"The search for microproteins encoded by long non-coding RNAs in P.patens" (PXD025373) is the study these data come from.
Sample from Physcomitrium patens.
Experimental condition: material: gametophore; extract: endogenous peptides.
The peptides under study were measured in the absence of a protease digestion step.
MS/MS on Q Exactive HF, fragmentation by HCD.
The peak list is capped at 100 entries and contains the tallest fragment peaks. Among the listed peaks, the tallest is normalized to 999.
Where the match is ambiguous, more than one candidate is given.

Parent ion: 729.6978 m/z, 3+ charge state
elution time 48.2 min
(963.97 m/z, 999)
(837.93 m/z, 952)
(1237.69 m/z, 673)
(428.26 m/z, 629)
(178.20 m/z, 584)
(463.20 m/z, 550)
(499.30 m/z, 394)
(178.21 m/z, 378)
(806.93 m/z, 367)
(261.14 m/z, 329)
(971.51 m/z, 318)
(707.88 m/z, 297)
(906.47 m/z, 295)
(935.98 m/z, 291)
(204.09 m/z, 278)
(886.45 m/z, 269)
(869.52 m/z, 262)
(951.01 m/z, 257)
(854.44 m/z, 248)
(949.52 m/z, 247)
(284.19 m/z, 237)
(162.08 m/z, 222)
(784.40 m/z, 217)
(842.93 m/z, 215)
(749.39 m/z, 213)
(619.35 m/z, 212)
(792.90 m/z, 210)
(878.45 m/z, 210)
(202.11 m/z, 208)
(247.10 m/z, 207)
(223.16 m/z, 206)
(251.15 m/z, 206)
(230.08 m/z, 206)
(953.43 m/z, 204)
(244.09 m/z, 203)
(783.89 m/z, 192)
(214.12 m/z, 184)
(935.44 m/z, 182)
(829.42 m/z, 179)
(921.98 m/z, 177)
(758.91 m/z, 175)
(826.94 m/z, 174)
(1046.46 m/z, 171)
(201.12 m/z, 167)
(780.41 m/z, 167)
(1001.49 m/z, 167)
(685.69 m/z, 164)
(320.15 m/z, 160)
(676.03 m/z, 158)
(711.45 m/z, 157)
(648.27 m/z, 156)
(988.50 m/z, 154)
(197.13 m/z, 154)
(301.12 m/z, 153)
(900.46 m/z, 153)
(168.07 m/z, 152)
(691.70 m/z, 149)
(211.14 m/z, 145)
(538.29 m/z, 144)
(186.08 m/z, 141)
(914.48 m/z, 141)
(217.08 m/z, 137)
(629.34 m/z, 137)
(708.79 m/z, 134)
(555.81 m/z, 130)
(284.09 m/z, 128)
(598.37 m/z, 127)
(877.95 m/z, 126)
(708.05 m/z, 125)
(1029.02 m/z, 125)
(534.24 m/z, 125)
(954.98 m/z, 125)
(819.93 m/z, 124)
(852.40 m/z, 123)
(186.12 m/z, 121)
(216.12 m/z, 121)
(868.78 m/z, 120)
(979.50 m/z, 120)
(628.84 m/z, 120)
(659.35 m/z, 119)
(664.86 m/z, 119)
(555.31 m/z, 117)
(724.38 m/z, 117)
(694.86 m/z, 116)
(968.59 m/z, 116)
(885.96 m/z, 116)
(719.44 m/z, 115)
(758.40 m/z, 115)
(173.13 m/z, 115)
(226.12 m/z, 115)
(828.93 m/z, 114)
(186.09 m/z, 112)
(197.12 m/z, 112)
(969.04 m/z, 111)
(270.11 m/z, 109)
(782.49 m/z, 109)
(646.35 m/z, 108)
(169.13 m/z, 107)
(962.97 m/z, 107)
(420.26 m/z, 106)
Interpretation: SRAIPAEEKASELDSVAGDLE
ID confidence: 0.90
Not ruled out: none found
Formula: C91H151N25O37; Calculated mass: 2186.0703 Da; Mass error: +0.6 ppm; Matched intensity: 18%; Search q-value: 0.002; Source protein: Uncharacterized protein (LOC112291213, A0A2K1JGM8); Residues: 210-230; Precursor neutral mass: 2186.072 Da; Residues whose order the peaks leave open: S1-I4, P5-E8, K9-D14, V16-A17, L20-E21
Fragment ions: y2 261.14; b4 428.26; b14^2 749.39; b15-H2O^2 783.89; b15-NH3^2 784.40; b15^2 792.90; b8 854.44; b17^2 877.95; b17^2 13C 878.45; b18^2 906.47; b19-H2O^2 954.98; b19^2 963.97